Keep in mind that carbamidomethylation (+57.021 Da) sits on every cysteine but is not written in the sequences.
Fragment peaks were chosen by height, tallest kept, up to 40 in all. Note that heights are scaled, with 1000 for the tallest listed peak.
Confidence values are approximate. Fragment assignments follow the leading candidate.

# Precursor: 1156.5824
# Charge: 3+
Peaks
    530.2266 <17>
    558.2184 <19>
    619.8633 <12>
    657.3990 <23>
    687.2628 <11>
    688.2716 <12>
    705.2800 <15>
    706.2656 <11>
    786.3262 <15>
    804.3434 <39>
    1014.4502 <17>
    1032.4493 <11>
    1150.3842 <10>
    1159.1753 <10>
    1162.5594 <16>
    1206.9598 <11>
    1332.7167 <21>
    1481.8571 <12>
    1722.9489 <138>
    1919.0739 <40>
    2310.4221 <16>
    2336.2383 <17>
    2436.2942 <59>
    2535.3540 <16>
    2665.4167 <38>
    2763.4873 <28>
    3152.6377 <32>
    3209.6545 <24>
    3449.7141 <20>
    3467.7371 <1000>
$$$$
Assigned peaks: y6 657.3990, y14 1481.8571, y17 +PGS 1722.9489, y19 +PV 1919.0739, y24 2436.2942, y25 +V 2535.3540, y26^2 +E 1332.7167, y27 +V 2763.4873, y30 +PYE 3152.6377, y31 +G 3209.6545, b6 705.2800, b7 +V 804.3434, b9 +EV 1032.4493, b5-H2O 558.2184, b6-H2O 687.2628, b7-H2O 786.3262, b9-H2O 1014.4502, p 3467.7371
Rank 1: EEGPYEVEVTYD[-18.0106]GVPVPGSPFPLEAVAPTKPSK [20%]; else EEGPYEVEVT[-18.0106]YDGVPVPGSPFPLEAVAPTKPSK [15%]
Precursor neutral mass: 3466.725 Da

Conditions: Taxon: Homo sapiens. Digested with trypsin. Measured on timsTOF Pro. Processing: isotope clusters collapsed and converted to charge 1; other peaks left as measured.